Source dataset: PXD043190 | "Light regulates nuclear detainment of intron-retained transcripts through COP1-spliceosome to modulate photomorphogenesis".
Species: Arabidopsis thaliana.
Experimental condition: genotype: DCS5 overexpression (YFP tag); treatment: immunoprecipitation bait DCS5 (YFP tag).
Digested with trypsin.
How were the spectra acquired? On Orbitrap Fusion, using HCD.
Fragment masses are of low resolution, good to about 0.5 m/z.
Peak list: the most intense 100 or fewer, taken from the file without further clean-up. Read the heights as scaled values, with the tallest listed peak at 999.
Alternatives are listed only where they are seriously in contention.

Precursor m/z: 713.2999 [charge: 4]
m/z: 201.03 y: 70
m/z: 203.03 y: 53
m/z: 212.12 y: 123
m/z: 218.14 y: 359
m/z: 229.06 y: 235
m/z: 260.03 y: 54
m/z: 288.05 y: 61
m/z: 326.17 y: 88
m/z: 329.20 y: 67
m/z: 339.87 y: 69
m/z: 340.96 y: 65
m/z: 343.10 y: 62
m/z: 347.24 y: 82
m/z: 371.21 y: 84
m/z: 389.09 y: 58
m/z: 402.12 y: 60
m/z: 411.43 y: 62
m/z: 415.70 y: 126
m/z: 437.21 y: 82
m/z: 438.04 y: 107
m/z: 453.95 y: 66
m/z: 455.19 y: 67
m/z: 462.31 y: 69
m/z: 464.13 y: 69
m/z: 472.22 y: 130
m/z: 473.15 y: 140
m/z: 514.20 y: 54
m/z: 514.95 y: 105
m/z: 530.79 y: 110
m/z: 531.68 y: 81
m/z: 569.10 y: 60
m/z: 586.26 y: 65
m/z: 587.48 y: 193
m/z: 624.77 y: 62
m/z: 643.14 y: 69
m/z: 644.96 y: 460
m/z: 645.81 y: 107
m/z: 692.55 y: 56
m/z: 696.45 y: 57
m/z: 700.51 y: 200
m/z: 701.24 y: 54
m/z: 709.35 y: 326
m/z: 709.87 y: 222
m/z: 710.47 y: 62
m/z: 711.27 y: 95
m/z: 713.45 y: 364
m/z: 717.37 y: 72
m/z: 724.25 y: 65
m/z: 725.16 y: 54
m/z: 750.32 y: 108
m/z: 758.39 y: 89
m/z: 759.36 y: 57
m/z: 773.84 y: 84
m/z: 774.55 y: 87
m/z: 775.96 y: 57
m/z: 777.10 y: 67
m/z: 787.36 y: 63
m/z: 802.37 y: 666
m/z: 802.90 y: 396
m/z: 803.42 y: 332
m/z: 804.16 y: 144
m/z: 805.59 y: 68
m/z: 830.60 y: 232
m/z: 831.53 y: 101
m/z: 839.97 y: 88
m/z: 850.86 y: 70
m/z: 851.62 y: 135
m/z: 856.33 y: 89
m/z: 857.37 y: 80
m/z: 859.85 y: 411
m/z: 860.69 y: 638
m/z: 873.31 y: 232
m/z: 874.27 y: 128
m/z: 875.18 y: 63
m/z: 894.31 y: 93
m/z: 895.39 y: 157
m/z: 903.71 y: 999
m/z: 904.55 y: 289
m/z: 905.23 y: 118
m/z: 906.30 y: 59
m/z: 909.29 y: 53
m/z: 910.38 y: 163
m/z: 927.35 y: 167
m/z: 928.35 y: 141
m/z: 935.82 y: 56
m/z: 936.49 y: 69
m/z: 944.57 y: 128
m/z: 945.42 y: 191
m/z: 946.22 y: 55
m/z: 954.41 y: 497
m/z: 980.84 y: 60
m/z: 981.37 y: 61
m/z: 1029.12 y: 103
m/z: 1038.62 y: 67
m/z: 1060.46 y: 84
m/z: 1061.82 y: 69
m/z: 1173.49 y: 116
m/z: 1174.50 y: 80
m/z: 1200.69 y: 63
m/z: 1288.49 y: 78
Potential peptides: {"NNNENGDDATSDGEEDLDDLRVDEAK": "very high, 99%"}
Precursor mass error: -0.1 ppm
Bonds covered: 21 of 25
Observed mass: 2849.170 Da
Residues the ladder does not order: R21-V22, A25-K26
Annotation: 218.14 is y2, 347.24 is y3, 462.31 is y4, 717.37 is y6, 415.70 is y7(2+), 945.42 is y8, 1060.46 is y9, 530.79 is y9(2+), 1173.49 is y10, 587.48 is y10(2+), 644.96 is y11(2+), 773.84 is y13(2+), 802.37 is y14(2+), 859.85 is y15(2+), 903.71 is y16(2+), 954.41 is y17(2+), 229.06 is b2, 343.10 is b3, 472.22 is b4, 586.26 is b5, 643.14 is b6, 758.39 is b7, 873.31 is b8, 329.20 is y3-H2O, 212.12 is b2-NH3, 326.17 is b3-NH3, 455.19 is b4-NH3, 856.33 is b8-NH3, 927.35 is b9-NH3, 830.60 is y7 or b16-H2O(2+), 874.27 is b8 13C, 946.22 is y8 13C, 1174.50 is y10 13C